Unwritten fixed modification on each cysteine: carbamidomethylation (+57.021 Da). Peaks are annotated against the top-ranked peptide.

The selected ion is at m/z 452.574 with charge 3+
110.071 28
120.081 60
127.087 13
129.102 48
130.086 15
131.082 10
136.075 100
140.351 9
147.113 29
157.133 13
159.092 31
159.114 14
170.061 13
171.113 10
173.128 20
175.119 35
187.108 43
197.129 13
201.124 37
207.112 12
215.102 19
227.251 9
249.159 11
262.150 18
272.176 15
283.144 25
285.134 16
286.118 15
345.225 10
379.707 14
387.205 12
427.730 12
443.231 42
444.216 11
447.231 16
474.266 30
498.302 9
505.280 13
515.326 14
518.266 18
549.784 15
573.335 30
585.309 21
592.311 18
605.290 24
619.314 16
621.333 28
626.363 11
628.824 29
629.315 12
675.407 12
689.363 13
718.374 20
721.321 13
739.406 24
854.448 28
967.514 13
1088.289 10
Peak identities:
m/z 187.108: b2
m/z 175.119: y1
m/z 628.824: y11 2+
m/z 854.448: y7
m/z 110.071: imm H
m/z 585.309: y10 2+
m/z 549.784: y9 2+
m/z 515.326: y4
m/z 159.114: a2
m/z 427.730: y7 2+
m/z 498.302: y4-NH3
Best hit: VSAMLDHSNLIR
Probability: 99%
Other possibilities: none close
Modifications: none | Matched intensity: 20% | Cleavages seen: 6 of 11 | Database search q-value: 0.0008
Probably mixed in: LRLDQLTANSAR (3+), giving y4 447.231, y5 518.266, y6 619.314, b5 626.363

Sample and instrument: Organisms in this study: Homo sapiens and Mus musculus. Sample conditions: strain: C57BL/6; material: cerebellum; genotype: Sacs knockout; extract: whole tissue lysate (8 M urea); method: Orbitrap Exploris 480. Proteolytic enzyme: trypsin. Ions fragmented via HCD.